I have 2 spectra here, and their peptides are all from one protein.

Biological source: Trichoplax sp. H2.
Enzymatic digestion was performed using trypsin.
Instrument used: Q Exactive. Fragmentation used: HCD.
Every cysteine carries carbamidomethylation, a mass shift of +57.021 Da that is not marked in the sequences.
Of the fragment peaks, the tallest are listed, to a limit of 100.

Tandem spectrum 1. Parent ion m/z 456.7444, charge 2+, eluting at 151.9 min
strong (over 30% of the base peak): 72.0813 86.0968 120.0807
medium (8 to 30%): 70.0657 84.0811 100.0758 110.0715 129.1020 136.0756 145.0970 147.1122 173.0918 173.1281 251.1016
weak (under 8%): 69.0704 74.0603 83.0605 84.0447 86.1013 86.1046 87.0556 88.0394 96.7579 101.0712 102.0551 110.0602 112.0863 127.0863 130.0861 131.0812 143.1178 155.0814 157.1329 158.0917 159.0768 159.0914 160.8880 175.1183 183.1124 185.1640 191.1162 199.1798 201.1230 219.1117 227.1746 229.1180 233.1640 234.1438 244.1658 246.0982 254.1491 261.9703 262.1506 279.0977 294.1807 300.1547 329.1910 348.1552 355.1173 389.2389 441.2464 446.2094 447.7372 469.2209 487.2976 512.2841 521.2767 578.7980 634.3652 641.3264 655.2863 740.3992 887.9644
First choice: ATVEAFFK - secure, 99%
Fragment annotation: 72.0813 = imm V; 120.0807 = imm F; 145.0970 = a_2; 129.1020 = y_1-H2O; 173.0918 = b_2; 84.0811 = imm K-NH3; 147.1122 = y_1; 294.1807 = y_2; 641.3264 = y_5; 84.0447 = imm E-H2O; 512.2841 = y_4; 74.0603 = imm T; 102.0551 = imm E; 740.3992 = y_6; 130.0861 = y_1-NH3; 441.2464 = y_3; 254.1491 = b_3-H2O; 155.0814 = b_2-H2O; 244.1658 = a_3; 300.1547 = int(VEA); 348.1552 = int(EAF); 447.7372 = precursor-H2O++

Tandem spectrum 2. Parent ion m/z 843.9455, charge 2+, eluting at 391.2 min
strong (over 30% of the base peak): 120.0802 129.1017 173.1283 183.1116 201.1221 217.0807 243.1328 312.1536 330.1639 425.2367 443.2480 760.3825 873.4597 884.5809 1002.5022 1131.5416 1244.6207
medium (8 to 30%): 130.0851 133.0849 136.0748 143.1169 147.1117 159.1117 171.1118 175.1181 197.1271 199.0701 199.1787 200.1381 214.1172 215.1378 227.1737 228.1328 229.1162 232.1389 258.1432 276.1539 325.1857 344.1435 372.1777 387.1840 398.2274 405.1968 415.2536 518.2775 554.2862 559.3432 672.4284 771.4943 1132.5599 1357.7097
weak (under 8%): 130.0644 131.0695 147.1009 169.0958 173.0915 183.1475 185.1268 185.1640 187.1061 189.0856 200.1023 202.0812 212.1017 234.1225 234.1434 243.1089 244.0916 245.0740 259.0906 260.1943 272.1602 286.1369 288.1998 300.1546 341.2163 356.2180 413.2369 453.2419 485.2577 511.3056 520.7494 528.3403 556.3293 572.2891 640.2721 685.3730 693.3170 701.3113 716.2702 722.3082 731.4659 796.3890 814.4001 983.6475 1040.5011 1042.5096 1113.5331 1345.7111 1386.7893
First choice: LSELLEEINQLEEK - secure, 99%
Fragment annotation: 330.1639 = b_3; 312.1536 = b_3-H2O; 201.1221 = b_2; 443.2480 = b_4; 1131.5416 = y_9; 1244.6207 = y_10; 129.1017 = y_1-H2O; 760.3825 = y_6; 183.1116 = b_2-H2O; 873.4597 = y_7; 243.1328 = int(EL); 1002.5022 = y_8; 173.1283 = a_2; 217.0807 = int(SE); 425.2367 = b_4-H2O; 215.1378 = int(EL-CO); 147.1117 = y_1; 387.1840 = y_3-H2O; 228.1328 = int(IN); 227.1737 = int(LL); 415.2536 = a_4; 1357.7097 = y_11; 130.0851 = y_1-NH3; 200.1381 = int(IN-CO); 258.1432 = y_2-H2O; 199.1787 = int(LL-CO); 518.2775 = y_4; 276.1539 = y_2; 405.1968 = y_3; 199.0701 = int(SE-H2O); 243.1089 = int(NQ); 1113.5331 = y_9-H2O; 685.3730 = b_6; 556.3293 = b_5; 485.2577 = int(ELLE); 356.2180 = int(ELL); 189.0856 = int(SE-CO); 259.0906 = int(EE)

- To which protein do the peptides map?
  Hsp90 chaperone protein kinase-targeting subunit (TRIADDRAFT_32935, B3SC16, Trichoplax adhaerens).

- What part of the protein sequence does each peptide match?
  LSELLEEINQLEEK (76-89), ATVEAFFK (225-232).

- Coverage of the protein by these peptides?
  Sequence coverage is 6% (22 of 353 residues).